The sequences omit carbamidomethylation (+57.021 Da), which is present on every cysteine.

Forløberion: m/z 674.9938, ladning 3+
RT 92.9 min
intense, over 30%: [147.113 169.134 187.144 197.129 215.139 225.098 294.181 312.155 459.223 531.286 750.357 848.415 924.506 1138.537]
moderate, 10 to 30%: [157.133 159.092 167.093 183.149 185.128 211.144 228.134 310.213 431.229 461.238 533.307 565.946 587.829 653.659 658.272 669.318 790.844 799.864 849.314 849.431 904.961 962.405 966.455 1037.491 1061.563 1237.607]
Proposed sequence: HSM(ox)AYQDLHSEITSLFK
Confidence in the match: 90%
Other candidates: none in contention
Modifications: oxidation on M3 | Elemental formula: C89H135N23O29S | Calculated mass: 2021.9517 Da | From protein: Mucin-13 (MUC13, Q9H3R2) | Position in protein: 234-250 | Taxon: Homo sapiens | Measured neutral mass: 2021.960 Da
Peaks accounted for:
mz,ion
147.113,y1
294.181,y2
924.506,y8
225.098,b2
531.286,y9²⁺
658.272,b11²⁺
849.314,b7
669.318,parent-NH3³⁺
653.659,parent-CH4SO³⁺
962.405,b8
1061.563,y9
587.829,y10²⁺
Probable co-eluting peptide: ITLPVDFVTADKFDENAK, charge 3, m/z 675.02; its peaks: b2 215.139, y4 461.238, y8 966.455, y9 1037.491, y10 1138.537, y11 1237.607

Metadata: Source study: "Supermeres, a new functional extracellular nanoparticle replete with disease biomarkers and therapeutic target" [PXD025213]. In terms of species, the sample is from Homo sapiens. Proteins were digested with trypsin. Run on Q Exactive Plus, fragmented with HCD.